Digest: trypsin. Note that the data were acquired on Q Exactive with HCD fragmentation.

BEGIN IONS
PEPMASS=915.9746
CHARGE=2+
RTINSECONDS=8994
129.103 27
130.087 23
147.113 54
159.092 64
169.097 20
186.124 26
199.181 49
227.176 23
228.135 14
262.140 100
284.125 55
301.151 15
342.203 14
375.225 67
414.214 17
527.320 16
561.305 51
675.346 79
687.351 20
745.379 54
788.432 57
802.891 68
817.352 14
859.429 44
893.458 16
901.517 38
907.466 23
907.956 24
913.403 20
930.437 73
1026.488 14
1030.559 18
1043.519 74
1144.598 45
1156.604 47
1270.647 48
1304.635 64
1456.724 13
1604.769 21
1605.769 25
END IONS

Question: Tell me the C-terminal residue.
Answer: Lysine, K.

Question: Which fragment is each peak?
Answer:
147.11 y1 +K
262.14 y2 +D
375.23 y3 +L
561.31 y4 +W
675.35 y5 +N
788.43 y6 +I
901.52 y7 +I
1030.56 y8 +E
1144.60 y9 +N
1304.64 y10 +C[Carbamidomethyl]
745.38 y11 2+ +K[Carbamidomethyl]
1604.77 y12 +D
802.89 y12 2+
859.43 y13 2+ +L
227.18 b2 +IL
342.20 b3 +D
527.32 b4 +K[Carbamidomethyl]
687.35 b5 +C[Carbamidomethyl]
930.44 b7 +NE
1043.52 b8 +I
1156.60 b9 +I
1270.65 b10 +N
1456.72 b11 +W
129.10 y1-H2O
130.09 y1-NH3
913.40 b7-NH3
1026.49 b8-NH3
199.18 a2
907.47 precursor-NH3 2+
228.14 int(IN)
301.15 int(DK[Carbamidomethyl])
414.21 int(INW)
159.09 imm W
1605.77 y12 iso1

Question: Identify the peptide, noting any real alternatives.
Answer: ILDK[Carbamidomethyl]C[Carbamidomethyl]NEIINWLDK - very likely, 90%

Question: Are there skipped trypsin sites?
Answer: Zero.

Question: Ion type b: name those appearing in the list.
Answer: b2, b3, b4, b5, b7, b8, b9, b10 and b11.